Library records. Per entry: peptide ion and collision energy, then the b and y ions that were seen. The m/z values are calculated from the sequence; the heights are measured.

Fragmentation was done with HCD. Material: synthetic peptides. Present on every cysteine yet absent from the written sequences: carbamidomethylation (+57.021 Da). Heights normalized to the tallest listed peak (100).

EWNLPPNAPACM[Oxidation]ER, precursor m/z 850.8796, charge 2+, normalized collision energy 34
BEGIN PEAKS
851.405 <100%> = b7
430.172 <36%> = b3
175.119 <31%> = y1
316.129 <27%> = b2
END PEAKS

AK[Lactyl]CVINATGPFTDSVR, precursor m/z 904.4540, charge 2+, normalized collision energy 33
BEGIN PEAKS
1164.564 <100%> = y11
1277.648 <75%> = y12
979.484 <68%> = y9
878.437 <65%> = y8
272.160 <63%> = b2
1050.521 <41%> = y10
1376.717 <29%> = y13
175.119 <28%> = y1
821.415 <28%> = y7
361.219 <26%> = y3
577.294 <6%> = y5
868.935 <6%> = y15++
476.246 <5%> = y4
274.187 <3%> = y2
END PEAKS

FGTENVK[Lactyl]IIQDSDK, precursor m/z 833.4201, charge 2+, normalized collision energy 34
BEGIN PEAKS
1018.542 <100%> = y8
705.341 <75%> = y6
818.425 <66%> = y7
147.113 <41%> = y1
464.199 <38%> = y4
592.257 <37%> = y5
1231.653 <24%> = y10
349.172 <23%> = y3
1117.610 <22%> = y9
306.145 <21%> = b3
262.140 <18%> = y2
205.097 <13%> = b2
1518.765 <11%> = y13
1360.695 <10%> = y11
435.187 <9%> = b4
END PEAKS

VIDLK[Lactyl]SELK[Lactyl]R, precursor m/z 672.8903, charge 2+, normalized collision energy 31
BEGIN PEAKS
704.394 <100%> = y5
1132.621 <91%> = y8
328.187 <67%> = b3
904.510 <63%> = y6
213.160 <36%> = b2
1017.594 <30%> = y7
175.119 <27%> = y1
617.362 <16%> = y4
429.234 <15%> = b7++
488.319 <15%> = y3
375.235 <12%> = y2
452.759 <11%> = y6++
441.271 <9%> = b4
509.301 <9%> = y7++
1245.705 <7%> = y9
641.387 <4%> = b5
623.356 <2%> = y9++
566.814 <1%> = y8++
728.419 <1%> = b6
857.461 <1%> = b7
352.701 <1%> = y5++
END PEAKS

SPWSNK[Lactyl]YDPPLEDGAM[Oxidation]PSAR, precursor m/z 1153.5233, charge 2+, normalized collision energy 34
BEGIN PEAKS
1256.594 <100%> = y12
430.241 <63%> = y4
371.171 <59%> = b3
175.119 <58%> = y1
185.092 <44%> = b2
705.335 <39%> = y7
772.362 <33%> = b6
572.246 <24%> = b5
458.203 <19%> = b4
949.404 <17%> = y9
246.156 <14%> = y2
END PEAKS

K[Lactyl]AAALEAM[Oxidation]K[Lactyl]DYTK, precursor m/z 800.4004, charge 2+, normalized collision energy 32
BEGIN PEAKS
343.198 <100%> = b3
272.160 <52%> = b2
414.235 <45%> = b4
1073.482 <28%> = y8
1257.603 <27%> = y10
944.439 <21%> = y7
726.367 <19%> = y5
1186.566 <17%> = y9
248.160 <16%> = y2
1328.640 <16%> = y11
526.251 <16%> = y4
147.113 <16%> = y1
1399.677 <10%> = y12
411.224 <9%> = y3
874.434 <7%> = b8
873.402 <6%> = y6
527.319 <5%> = b5
727.398 <5%> = b7
595.292 <1%> = b10++
364.203 <1%> = b7++
664.824 <1%> = y11++
656.361 <1%> = b6
437.205 <1%> = y6++
END PEAKS

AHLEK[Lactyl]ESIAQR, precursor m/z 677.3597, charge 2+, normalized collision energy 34
BEGIN PEAKS
1145.616 <100%> = y9
209.103 <92%> = b2
1032.532 <59%> = y8
322.187 <31%> = b3
903.489 <29%> = y7
641.841 <22%> = y10++
703.373 <18%> = y6
574.331 <15%> = y5
175.119 <11%> = y1
451.230 <8%> = b4
374.215 <8%> = y3
651.346 <5%> = b5
780.389 <4%> = b6
487.299 <4%> = y4
303.178 <3%> = y2
867.421 <2%> = b7
980.505 <2%> = b8
1179.600 <1%> = b10
1051.542 <1%> = b9
573.312 <1%> = y9++
1282.675 <1%> = y10
END PEAKS

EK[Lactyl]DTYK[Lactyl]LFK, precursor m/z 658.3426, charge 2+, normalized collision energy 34
BEGIN PEAKS
986.519 <100%> = y7
294.181 <59%> = y2
407.265 <47%> = y3
147.113 <46%> = y1
871.492 <43%> = y6
607.381 <43%> = y4
770.445 <39%> = y5
330.166 <13%> = b2
445.193 <4%> = b3
1186.635 <4%> = y8
546.241 <3%> = b4
709.304 <1%> = b5
END PEAKS

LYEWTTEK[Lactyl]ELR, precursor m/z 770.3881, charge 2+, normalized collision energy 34
BEGIN PEAKS
948.500 <100%> = y7
1134.579 <86%> = y8
1263.622 <73%> = y9
847.452 <54%> = y6
277.155 <52%> = b2
617.362 <23%> = y4
746.404 <19%> = y5
406.197 <19%> = b3
175.119 <18%> = y1
288.203 <15%> = y2
417.246 <9%> = y3
1426.685 <8%> = y10
592.277 <3%> = b4
567.793 <2%> = y8++
END PEAKS

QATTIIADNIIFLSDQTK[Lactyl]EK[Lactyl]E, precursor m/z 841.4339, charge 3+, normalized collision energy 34
BEGIN PEAKS
348.177 <100%> = y2
928.473 <60%> = b9
1041.557 <48%> = b10
1023.541 <32%> = b18++
148.060 <30%> = y1
515.282 <29%> = b5
814.430 <29%> = b8
628.366 <21%> = b6
200.103 <19%> = b2
677.335 <17%> = y4
1021.468 <16%> = y7
477.219 <15%> = y3
1154.642 <12%> = b11
699.404 <11%> = b7
912.449 <9%> = y14++
301.151 <9%> = b3
1162.099 <9%> = y19++
402.198 <9%> = b4
778.383 <8%> = y5
END PEAKS

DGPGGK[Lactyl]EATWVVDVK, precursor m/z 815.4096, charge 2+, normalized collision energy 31
BEGIN PEAKS
729.385 <100%> = y13++
246.181 <85%> = y2
361.208 <83%> = y3
460.277 <59%> = y4
1046.552 <58%> = y9
917.509 <55%> = y8
147.113 <49%> = y1
559.345 <40%> = y5
745.424 <37%> = y6
846.472 <36%> = y7
1303.689 <30%> = y11
1246.668 <26%> = y10
327.130 <23%> = b4
270.108 <23%> = b3
584.267 <20%> = b6
1360.711 <17%> = y12
885.395 <15%> = b9
384.151 <15%> = b5
757.896 <14%> = y14++
784.347 <12%> = b8
713.310 <10%> = b7
1170.543 <9%> = b11
623.838 <8%> = y10++
536.241 <8%> = b10++
1071.474 <6%> = b10
357.159 <4%> = b7++
1269.611 <3%> = b12
173.056 <2%> = b2
443.201 <1%> = b9++
692.823 <1%> = b13++
END PEAKS

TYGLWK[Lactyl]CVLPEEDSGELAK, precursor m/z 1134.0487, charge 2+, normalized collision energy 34
BEGIN PEAKS
1074.495 <100%> = y10
322.140 <68%> = b3
147.113 <49%> = y1
218.150 <37%> = y2
1290.655 <35%> = b10
604.330 <34%> = y6
265.118 <32%> = b2
435.224 <23%> = b4
719.357 <14%> = y7
END PEAKS

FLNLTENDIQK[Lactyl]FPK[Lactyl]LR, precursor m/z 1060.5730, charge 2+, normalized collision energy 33
BEGIN PEAKS
585.372 <100%> = y4
732.440 <49%> = y5
1060.615 <47%> = y7
375.203 <43%> = b3
932.556 <36%> = y6
1402.769 <31%> = y10
1531.812 <29%> = y11
261.160 <29%> = b2
1632.827 <28%> = b13
1632.859 <28%> = y12
1173.699 <28%> = y8
175.119 <22%> = y1
1288.726 <16%> = y9
288.203 <8%> = y2
1745.943 <5%> = y13
947.447 <4%> = b8
488.287 <4%> = b4
488.319 <4%> = y3
1859.986 <3%> = y14
589.334 <3%> = b5
END PEAKS

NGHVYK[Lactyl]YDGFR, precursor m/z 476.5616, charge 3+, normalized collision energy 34
BEGIN PEAKS
379.209 <100%> = y3
494.236 <69%> = y4
657.299 <56%> = y5
175.119 <55%> = y1
408.199 <49%> = b4
309.131 <44%> = b3
571.262 <29%> = b5
771.378 <13%> = b6
322.187 <7%> = y2
857.415 <6%> = y6
1020.479 <6%> = y7
155.069 <4%> = b3++
1119.547 <3%> = y8
END PEAKS